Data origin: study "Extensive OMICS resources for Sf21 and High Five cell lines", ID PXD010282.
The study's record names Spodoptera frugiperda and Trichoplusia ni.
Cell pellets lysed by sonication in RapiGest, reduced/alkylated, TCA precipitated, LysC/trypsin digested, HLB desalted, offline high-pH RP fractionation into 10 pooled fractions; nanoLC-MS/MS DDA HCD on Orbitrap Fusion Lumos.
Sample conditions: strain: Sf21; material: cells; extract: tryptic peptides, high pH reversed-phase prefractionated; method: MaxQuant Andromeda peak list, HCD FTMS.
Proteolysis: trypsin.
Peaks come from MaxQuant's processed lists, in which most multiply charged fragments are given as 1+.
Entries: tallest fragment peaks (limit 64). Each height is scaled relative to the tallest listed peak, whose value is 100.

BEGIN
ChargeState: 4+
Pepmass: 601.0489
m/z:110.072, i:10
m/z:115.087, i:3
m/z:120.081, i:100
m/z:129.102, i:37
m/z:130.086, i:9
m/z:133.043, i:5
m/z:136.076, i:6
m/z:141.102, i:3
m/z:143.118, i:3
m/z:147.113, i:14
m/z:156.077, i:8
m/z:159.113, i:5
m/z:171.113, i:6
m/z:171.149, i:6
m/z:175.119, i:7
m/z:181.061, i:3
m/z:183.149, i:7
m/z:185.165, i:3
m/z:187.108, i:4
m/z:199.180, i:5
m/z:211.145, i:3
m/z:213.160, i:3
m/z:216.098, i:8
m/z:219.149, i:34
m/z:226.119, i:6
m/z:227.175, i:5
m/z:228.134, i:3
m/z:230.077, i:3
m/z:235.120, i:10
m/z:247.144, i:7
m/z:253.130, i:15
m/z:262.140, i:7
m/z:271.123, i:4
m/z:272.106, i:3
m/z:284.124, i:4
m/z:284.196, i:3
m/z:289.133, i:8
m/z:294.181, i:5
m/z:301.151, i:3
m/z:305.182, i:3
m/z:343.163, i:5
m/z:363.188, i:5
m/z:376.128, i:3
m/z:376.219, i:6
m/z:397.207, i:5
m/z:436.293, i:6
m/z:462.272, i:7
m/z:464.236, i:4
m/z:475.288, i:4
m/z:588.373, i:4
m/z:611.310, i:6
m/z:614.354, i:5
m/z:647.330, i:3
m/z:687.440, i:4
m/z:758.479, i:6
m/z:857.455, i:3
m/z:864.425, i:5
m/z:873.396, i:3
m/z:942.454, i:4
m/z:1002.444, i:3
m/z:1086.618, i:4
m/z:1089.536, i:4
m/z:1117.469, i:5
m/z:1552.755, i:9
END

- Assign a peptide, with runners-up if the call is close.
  {"FVVSQC[Carbamidomethyl]KPPLKDEFDFTTDK": 0.99}

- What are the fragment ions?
  120.08 -> Imm-F, 129.10 -> y1-18, 219.15 -> a2, 147.11 -> y1, 130.09 -> y1-17, 1552.76 -> y13, 216.10 -> SQ internal, 289.13 -> C[Carbamidomethyl]K internal, 262.14 -> y2, 247.14 -> b2, 183.15 -> PL-28 internal, 436.29 -> KPPL internal, 611.31 -> y5, 363.19 -> y3, 133.04 -> Imm-C(cam), 1117.47 -> y9, 159.11 -> VS-28 internal, 187.11 -> VS internal, 464.24 -> y4, 376.13 -> SQC[Carbamidomethyl] internal, 211.15 -> PL internal, 873.40 -> y7, 1002.44 -> y8

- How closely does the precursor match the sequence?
  Theory gives m/z 601.0491; the error is then -0.3 ppm.